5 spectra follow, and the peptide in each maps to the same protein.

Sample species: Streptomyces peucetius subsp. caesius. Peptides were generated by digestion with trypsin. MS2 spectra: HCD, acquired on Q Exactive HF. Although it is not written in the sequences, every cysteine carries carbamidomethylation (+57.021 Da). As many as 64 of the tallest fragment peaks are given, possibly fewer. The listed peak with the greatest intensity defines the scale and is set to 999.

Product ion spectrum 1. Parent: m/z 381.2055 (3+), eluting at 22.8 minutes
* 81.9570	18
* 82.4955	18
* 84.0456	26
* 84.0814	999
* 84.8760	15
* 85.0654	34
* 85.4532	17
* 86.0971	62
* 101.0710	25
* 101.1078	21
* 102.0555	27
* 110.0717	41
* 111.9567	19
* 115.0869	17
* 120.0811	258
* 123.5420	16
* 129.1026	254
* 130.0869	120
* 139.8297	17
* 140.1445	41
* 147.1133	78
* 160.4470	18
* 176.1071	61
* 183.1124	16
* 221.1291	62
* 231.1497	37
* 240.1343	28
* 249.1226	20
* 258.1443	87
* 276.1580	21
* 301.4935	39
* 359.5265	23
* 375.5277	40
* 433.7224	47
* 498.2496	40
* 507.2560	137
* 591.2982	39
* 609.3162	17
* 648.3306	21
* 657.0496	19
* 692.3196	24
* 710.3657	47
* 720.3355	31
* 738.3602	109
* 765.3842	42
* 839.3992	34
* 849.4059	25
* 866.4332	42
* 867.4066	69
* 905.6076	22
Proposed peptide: KFTFRGEEK
Probability: 99%
Peak identities: 84.05 is Imm-E-H2O | 84.08 is Imm-K-NH3 | 101.11 is a1 | 102.06 is Imm-E | 120.08 is Imm-F | 129.10 is y1-H2O | 130.09 is y1-NH3 | 147.11 is y1 | 258.14 is y2-H2O | 276.16 is y2 | 375.53 is p-NH3+++ | 433.72 is b7++ | 498.25 is b8++ | 507.26 is y8++ | 765.38 is y6 | 849.41 is y7-NH3 | 866.43 is y7

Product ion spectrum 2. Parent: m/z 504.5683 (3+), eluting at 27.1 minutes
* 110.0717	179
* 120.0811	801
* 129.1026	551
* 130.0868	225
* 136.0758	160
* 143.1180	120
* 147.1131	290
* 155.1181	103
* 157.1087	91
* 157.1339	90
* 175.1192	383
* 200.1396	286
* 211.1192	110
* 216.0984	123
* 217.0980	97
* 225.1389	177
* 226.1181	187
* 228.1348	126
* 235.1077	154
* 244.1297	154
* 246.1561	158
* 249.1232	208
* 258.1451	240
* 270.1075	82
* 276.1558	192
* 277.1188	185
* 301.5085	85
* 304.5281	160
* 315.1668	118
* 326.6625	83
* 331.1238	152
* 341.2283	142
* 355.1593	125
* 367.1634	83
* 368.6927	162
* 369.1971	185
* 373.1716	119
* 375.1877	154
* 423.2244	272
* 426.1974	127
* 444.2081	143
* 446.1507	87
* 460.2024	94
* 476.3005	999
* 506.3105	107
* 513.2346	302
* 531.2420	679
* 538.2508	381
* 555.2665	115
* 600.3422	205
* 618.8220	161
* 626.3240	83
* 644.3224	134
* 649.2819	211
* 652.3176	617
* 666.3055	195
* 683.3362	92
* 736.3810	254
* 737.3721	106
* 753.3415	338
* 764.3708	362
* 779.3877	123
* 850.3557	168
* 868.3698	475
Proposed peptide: DKESAIDSQDFEK
Probability: 99%
Peak identities: 120.08 is Imm-F | 129.10 is y1-H2O | 130.09 is y1-NH3 | 147.11 is y1 | 216.10 is internal SQ | 226.12 is b2-H2O | 244.13 is b2 | 249.12 is internal FE-CO | 258.15 is y2-H2O | 276.16 is y2 | 277.12 is internal FE | 331.12 is internal DSQ | 355.16 is b3-H2O | 373.17 is b3 | 423.22 is y3 | 444.21 is internal IDSQ | 446.15 is internal DSQD | 460.20 is b4 | 513.23 is b5-H2O | 531.24 is b5 | 538.25 is y4 | 644.32 is b6 | 649.28 is y5-NH3 | 666.31 is y5 | 753.34 is y6 | 850.36 is y7-H2O | 868.37 is y7

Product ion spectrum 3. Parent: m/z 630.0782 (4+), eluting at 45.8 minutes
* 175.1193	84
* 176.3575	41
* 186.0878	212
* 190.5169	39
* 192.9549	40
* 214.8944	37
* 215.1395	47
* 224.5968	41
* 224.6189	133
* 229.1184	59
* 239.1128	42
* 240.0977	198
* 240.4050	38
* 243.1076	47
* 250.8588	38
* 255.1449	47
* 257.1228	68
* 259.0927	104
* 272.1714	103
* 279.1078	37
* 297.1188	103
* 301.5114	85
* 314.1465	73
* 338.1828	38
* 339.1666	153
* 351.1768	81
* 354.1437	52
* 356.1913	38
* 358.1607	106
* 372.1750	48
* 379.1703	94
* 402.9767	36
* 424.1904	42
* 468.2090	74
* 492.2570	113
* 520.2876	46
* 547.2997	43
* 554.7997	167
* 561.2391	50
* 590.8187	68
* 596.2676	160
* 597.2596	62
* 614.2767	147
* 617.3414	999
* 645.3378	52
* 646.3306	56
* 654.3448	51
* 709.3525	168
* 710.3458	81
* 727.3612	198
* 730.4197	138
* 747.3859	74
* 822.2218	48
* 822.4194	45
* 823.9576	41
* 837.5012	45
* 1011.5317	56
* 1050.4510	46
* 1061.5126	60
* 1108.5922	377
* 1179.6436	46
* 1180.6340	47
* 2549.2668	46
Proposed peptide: QQVEEIIGQGQQAPSGHIPFTPR
Probability: 99%
Peak identities: 175.12 is y1 | 186.09 is internal GQ | 229.12 is internal VE | 239.11 is b2-H2O | 240.10 is b2-NH3 | 243.11 is internal GQG | 255.14 is y2-NH3 | 257.12 is b2 | 259.09 is internal EE | 272.17 is y2 | 314.15 is internal QGQ | 338.18 is b3-H2O | 339.17 is b3-NH3 | 356.19 is b3 | 358.16 is internal VEE | 372.18 is internal EEI | 379.17 is internal PSGH | 468.21 is b4-NH3 | 492.26 is internal PSGHI | 520.29 is y4 | 554.80 is y10++ | 596.27 is b5-H2O | 597.26 is b5-NH3 | 614.28 is b5 | 617.34 is y5 | 645.34 is y12-H2O++ | 654.34 is y12++ | 709.35 is b6-H2O | 710.35 is b6-NH3 | 727.36 is b6 | 730.42 is y6 | 822.42 is b7-H2O | 1011.53 is y9 | 1108.59 is y10 | 1179.64 is y11

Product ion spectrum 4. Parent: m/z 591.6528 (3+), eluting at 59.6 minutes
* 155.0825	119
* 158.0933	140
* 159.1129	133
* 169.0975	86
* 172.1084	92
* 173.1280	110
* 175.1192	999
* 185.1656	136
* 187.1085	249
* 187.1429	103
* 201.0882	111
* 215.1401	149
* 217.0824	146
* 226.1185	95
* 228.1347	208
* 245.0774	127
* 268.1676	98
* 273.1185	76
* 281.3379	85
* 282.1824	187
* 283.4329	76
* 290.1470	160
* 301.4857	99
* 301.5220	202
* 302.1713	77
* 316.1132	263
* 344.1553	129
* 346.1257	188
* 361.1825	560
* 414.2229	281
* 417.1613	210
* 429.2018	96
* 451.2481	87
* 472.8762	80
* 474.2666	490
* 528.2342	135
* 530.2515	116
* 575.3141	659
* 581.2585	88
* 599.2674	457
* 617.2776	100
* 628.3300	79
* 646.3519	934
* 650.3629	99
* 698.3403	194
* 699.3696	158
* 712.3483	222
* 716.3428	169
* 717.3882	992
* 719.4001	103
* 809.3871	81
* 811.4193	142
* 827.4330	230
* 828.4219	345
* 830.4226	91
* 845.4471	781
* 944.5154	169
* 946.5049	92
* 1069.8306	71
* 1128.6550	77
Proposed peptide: VSITDEALVQAATLADR
Probability: 99%
Peak identities: 158.09 is y1-NH3 | 159.11 is a2 | 169.10 is b2-H2O | 175.12 is y1 | 187.11 is b2 | 187.14 is internal IT-CO | 201.09 is internal EA | 215.14 is internal IT | 217.08 is internal TD | 228.13 is internal VQ | 245.08 is internal DE | 273.12 is y2-NH3 | 282.18 is b3-H2O | 290.15 is y2 | 302.17 is internal SIT | 316.11 is internal DEA | 344.16 is y3-NH3 | 346.13 is internal TDE | 361.18 is y3 | 414.22 is y8-H2O++ | 417.16 is internal TDEA | 474.27 is y4 | 575.31 is y5 | 646.35 is y6 | 698.34 is b7-H2O | 716.34 is b7 | 717.39 is y7 | 811.42 is b8-H2O | 827.43 is y8-H2O | 828.42 is y8-NH3 | 845.45 is y8 | 944.52 is y9

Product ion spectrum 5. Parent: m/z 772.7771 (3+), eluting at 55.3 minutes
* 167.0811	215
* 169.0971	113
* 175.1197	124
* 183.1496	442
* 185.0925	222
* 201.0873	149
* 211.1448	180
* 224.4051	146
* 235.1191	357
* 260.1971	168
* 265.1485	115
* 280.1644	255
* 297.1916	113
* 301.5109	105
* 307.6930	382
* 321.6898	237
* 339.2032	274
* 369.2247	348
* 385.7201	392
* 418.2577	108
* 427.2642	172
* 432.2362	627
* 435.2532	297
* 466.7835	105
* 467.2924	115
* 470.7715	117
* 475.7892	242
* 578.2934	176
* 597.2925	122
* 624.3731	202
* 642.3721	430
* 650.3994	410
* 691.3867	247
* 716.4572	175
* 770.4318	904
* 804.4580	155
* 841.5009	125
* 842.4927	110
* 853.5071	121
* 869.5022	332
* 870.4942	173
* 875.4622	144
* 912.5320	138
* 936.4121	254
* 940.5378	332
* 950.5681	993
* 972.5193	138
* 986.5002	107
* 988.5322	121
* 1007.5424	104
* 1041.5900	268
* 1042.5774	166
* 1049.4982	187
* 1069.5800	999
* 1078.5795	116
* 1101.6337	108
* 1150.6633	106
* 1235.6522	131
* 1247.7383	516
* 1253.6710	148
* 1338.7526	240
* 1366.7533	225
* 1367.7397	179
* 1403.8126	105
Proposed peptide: RFQPIQVAEPSLPHTIEILK
Probability: 99%
Peak identities: 167.08 is internal PS-H2O | 183.15 is internal PI-CO | 185.09 is internal PS | 201.09 is internal AE | 211.14 is internal PI | 235.12 is internal PH | 260.20 is y2 | 265.15 is b4++ | 321.69 is b5++ | 339.20 is internal QPI | 385.72 is b6++ | 418.26 is y7-H2O++ | 427.26 is y7++ | 432.24 is b3 | 435.25 is b7++ | 466.78 is y8-H2O++ | 470.77 is b8++ | 475.79 is y8++ | 578.29 is internal PHTIE | 624.37 is y11++ | 642.37 is b5 | 716.46 is y6 | 770.43 is b6 | 841.50 is a7 | 853.51 is y7 | 869.50 is b7 | 940.54 is b8 | 950.57 is y8 | 972.52 is b17++ | 1041.59 is a9 | 1069.58 is b9 | 1235.65 is b11-H2O | 1247.74 is y11 | 1253.67 is b11 | 1338.75 is a12 | 1366.75 is b12

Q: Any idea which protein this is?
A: ATP-dependent Clp protease ATP-binding subunit (OGH68_20580, A0ABY6ICN5).

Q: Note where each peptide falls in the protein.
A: QQVEEIIGQGQQAPSGHIPFTPR (61-83), RFQPIQVAEPSLPHTIEILK (337-356), VSITDEALVQAATLADR (368-384), DKESAIDSQDFEK (430-442), KFTFRGEEK (809-817).

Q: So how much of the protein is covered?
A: In residues: 82 of 841, or 10%.